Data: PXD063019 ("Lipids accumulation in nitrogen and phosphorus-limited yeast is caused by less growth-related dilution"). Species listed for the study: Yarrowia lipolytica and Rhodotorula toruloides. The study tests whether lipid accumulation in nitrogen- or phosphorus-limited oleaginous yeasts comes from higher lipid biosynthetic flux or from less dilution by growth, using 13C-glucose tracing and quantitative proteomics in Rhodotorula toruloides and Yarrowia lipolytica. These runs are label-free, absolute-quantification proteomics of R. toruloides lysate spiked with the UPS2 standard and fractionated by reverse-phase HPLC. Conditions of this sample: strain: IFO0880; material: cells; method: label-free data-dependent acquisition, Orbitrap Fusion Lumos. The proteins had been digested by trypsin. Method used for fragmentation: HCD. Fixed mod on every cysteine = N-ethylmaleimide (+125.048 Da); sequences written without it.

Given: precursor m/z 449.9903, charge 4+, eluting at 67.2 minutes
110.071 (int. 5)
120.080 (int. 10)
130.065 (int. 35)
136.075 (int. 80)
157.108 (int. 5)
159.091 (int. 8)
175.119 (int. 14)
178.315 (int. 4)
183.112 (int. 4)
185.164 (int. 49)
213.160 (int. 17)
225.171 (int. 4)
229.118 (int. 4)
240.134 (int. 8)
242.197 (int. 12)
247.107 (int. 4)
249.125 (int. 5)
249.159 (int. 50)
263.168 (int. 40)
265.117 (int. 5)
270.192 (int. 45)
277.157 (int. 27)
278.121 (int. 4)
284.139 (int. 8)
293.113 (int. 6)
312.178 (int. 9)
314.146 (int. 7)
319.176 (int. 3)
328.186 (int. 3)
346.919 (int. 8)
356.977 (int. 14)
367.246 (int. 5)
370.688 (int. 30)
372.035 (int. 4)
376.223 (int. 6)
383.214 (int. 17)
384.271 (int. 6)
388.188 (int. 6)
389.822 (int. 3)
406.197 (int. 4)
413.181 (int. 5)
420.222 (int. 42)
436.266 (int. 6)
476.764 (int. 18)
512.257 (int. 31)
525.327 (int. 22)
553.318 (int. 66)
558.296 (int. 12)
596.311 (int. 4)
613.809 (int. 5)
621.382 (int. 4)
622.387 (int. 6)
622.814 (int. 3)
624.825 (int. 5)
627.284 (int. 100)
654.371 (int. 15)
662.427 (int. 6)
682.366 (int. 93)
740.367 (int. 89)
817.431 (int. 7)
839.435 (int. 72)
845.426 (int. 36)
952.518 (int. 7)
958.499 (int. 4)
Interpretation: RIPWEYIVIDEAHR
Assignment confidence: 99%
Other candidates: none close
PTMs: none
Calculated monoisotopic mass: 1795.9370 Da
Share of listed intensity explained: 78%
Bonds covered: 12 of 13
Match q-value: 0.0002
Neutral mass: 1795.932 Da
Order not fixed by the main ion series: R1-I2
Matched peaks:
110.071 (int. 5) imm H
120.080 (int. 10) none
130.065 (int. 35) none
136.075 (int. 80) imm Y
157.108 (int. 5) y1-H2O
159.091 (int. 8) imm W
175.119 (int. 14) y1
178.315 (int. 4) none
183.112 (int. 4) none
185.164 (int. 49) int(IV-CO)
213.160 (int. 17) int(IV)
225.171 (int. 4) none
229.118 (int. 4) int(ID)
240.134 (int. 8) none
242.197 (int. 12) a2
247.107 (int. 4) none
249.125 (int. 5) none
249.159 (int. 50) none
263.168 (int. 40) none
265.117 (int. 5) int(EY-CO)
270.192 (int. 45) b2
277.157 (int. 27) none
278.121 (int. 4) none
284.139 (int. 8) int(PW)
293.113 (int. 6) int(EY)
312.178 (int. 9) y2
314.146 (int. 7) y5++
319.176 (int. 3) none
328.186 (int. 3) int(VID)
346.919 (int. 8) none
356.977 (int. 14) none
367.246 (int. 5) b3
370.688 (int. 30) y6++
372.035 (int. 4) none
376.223 (int. 6) int(YIV)
383.214 (int. 17) y3
384.271 (int. 6) none
388.188 (int. 6) int(EYI-H2O)
389.822 (int. 3) none
406.197 (int. 4) int(EYI)
413.181 (int. 5) int(PWE)
420.222 (int. 42) y7++
436.266 (int. 6) none
476.764 (int. 18) y8++
512.257 (int. 31) y4
525.327 (int. 22) a4
553.318 (int. 66) b4
558.296 (int. 12) y9++
596.311 (int. 4) none
613.809 (int. 5) y10-H2O++
621.382 (int. 4) none
622.387 (int. 6) none
622.814 (int. 3) y10++
624.825 (int. 5) none
627.284 (int. 100) y5
654.371 (int. 15) a5
662.427 (int. 6) none
682.366 (int. 93) b5
740.367 (int. 89) y6
817.431 (int. 7) a6
839.435 (int. 72) y7
845.426 (int. 36) b6
952.518 (int. 7) y8
958.499 (int. 4) none